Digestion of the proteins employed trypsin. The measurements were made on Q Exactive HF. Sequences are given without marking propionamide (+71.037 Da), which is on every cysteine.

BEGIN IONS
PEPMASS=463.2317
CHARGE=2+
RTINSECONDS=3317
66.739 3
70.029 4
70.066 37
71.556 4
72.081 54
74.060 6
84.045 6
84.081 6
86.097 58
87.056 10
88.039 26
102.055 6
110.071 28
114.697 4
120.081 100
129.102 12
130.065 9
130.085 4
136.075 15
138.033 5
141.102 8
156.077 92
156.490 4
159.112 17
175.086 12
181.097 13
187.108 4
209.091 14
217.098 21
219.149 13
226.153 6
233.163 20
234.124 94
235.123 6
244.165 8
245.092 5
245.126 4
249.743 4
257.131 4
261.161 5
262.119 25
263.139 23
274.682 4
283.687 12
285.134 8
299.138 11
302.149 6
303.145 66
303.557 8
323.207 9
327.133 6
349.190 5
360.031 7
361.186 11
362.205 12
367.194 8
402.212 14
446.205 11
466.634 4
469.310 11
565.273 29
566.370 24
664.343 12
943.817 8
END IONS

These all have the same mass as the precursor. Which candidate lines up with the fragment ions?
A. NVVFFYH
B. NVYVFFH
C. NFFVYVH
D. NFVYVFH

NFVYVFH, candidate D. Matched b and y ions: 1 for A, 2 for B, 3 for C and 7 for D.

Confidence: 0.98
Peak labels:
156.077  y1
303.145  y2
402.212  y3
565.273  y4
664.343  y5
262.119  b2
361.186  b3
285.134  y2-H2O
245.092  b2-NH3
87.056  a1
234.124  a2
263.139  VY internal
362.205  VYV internal
72.081  imm V
110.071  imm H
120.081  imm F
136.075  imm Y